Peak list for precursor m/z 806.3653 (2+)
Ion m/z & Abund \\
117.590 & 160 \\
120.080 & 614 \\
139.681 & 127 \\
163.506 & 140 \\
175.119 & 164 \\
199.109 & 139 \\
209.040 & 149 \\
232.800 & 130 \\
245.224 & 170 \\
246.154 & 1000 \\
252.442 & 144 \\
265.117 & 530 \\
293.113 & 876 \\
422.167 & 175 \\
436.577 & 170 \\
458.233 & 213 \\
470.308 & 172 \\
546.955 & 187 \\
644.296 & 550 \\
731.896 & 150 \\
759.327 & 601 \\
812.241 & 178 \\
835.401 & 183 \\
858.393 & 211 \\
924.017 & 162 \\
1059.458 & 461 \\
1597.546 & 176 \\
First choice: EYFISNVN(+0.98)GEPDAR - 99%
Modifications: deamidation on N8
Formula: C70H102N18O26
Monoisotopic mass: 1610.7213 Da
Matched intensity: 70%
Order not shown by the fragments: E1-Y2, F3-I4, S5-N6, G9-E10, P11-D12
Explained peaks:
120.080: immonium F
175.119: y1
246.154: y2
265.117: a2
293.113: b2
422.167: b3-H2O
458.233: y4
644.296: y6
759.327: y7
835.401: b7-H2O
858.393: y8
1059.458: y10

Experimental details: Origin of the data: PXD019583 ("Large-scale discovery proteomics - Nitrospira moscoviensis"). Organism of origin: Nitrospira moscoviensis. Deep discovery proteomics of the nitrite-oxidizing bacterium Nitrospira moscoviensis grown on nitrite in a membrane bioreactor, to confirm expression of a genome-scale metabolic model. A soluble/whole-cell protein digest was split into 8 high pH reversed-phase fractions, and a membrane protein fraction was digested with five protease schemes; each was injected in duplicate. Conditions of this sample: run type: fraction series; strain: M-1; genome: NZ_CP011801.1; material: cells; medium: NOB mineral salts medium with nitrite; setting: membrane bioreactor, steady state; extract: soluble protein fraction, high pH reversed-phase fractionated; fraction: high pH fraction 2. The sample was digested using trypsin. The instrument in this experiment was Q Exactive.